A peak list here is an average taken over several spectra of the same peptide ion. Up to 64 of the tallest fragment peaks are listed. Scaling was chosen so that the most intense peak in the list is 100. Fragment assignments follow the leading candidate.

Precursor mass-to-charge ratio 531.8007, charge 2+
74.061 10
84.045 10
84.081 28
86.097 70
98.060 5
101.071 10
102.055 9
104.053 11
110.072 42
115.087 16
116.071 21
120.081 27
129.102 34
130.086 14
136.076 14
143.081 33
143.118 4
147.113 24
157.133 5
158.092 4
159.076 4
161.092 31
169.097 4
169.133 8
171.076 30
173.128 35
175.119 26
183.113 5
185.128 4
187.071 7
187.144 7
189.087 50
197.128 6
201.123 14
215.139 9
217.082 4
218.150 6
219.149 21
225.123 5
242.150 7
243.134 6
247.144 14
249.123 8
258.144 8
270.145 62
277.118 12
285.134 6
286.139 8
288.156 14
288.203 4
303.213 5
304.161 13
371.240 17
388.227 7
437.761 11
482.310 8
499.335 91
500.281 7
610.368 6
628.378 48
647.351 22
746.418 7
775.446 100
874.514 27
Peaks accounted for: 147.113 (y1) | 303.213 (y2) | 499.335 (y4) | 628.378 (y5) | 775.446 (y6) | 388.227 (y6++) | 874.514 (y7) | 437.761 (y7++) | 189.087 (b2) | 288.156 (b3) | 129.102 (y1-H2O) | 130.086 (y1-NH3) | 482.310 (y4-NH3) | 610.368 (y5-H2O) | 171.076 (b2-H2O) | 270.145 (b3-H2O) | 161.092 (a2) | 169.133 (internal PV-CO) | 173.128 (internal TV-CO) | 183.113 (internal TV-H2O) | 197.128 (internal PV) | 201.123 (internal TV) | 219.149 (internal VF-CO) | 247.144 (internal VF) | 249.123 (internal FE-CO) | 277.118 (internal FE) | 74.061 (immonium T) | 84.045 (immonium E-H2O) | 84.081 (immonium K-NH3) | 102.055 (immonium E) | 120.081 (immonium F)
Proposed peptide: STVFEPVRK
Chance of being right: 99%
Calculated mass: 1061.5869 Da
Matched intensity: 65%
Protein match: Dipeptide-binding protein (dppA, P23847)
Position in protein: 506-514
Organism: Escherichia coli

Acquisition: The sample comes from Escherichia coli. For these spectra the fragmentation method was HCD.